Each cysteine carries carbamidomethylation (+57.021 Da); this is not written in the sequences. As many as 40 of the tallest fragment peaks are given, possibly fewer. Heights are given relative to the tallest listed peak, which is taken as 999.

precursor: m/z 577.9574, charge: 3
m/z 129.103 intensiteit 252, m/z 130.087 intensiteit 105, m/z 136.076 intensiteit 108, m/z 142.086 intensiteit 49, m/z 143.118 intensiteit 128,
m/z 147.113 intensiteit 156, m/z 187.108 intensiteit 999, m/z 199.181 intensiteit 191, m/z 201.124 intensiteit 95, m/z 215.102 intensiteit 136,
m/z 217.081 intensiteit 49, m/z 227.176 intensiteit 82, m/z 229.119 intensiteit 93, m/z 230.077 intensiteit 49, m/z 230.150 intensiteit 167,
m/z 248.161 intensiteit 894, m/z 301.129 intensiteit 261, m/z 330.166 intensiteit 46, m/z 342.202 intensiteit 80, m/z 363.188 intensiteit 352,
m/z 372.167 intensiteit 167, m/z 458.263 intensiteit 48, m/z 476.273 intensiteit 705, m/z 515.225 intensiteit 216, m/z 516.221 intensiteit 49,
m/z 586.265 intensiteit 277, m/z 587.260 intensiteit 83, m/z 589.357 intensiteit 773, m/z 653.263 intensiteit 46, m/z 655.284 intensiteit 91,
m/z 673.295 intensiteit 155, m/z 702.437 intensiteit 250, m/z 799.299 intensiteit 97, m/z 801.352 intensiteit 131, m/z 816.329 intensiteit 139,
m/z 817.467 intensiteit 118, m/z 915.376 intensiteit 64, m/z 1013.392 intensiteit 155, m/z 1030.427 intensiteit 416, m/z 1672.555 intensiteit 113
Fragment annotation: {"147.113": "y1", "248.161": "y2", "363.188": "y3", "476.273": "y4", "589.357": "y5", "702.437": "y6", "817.467": "y7", "215.102": "b2", "515.225": "b4", "586.265": "b5", "673.295": "b6", "801.352": "b7", "1030.427": "b9", "129.103": "y1-H2O", "130.087": "y1-NH3", "230.150": "y2-H2O", "458.263": "y4-H2O", "655.284": "b6-H2O", "1013.392": "b9-NH3", "187.108": "a2", "199.181": "LI-CO internal", "201.124": "DL-CO internal", "217.081": "DT internal", "227.176": "LI internal", "229.119": "DL internal", "230.077": "ND internal", "301.129": "YH internal", "330.166": "LDT internal", "342.202": "DLI internal", "372.167": "YHA internal", "136.076": "Y immonium"}
Best candidate: DVYHASQNDLILDTK, probability 99%
Modified residues: none
Elemental formula: C75H118N20O27
Theoretical neutral mass: 1730.8475 Da
Matched intensity: 91%
Cleavages seen: 12 of 14
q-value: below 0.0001
Protein match: Stretchin-Mlck, isoform R (Strn-Mlck, A1ZA73)
Observed mass: 1730.850 Da
Residues the ladder does not order: D1-V2, Y3-H4

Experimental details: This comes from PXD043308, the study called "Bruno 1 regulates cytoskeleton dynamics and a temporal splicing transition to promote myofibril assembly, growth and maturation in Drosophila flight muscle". Sample source (organism): Drosophila melanogaster. Sample conditions: material: flight muscle. Enzymatic digestion was performed using trypsin. Run on Q Exactive HF, fragmented with HCD.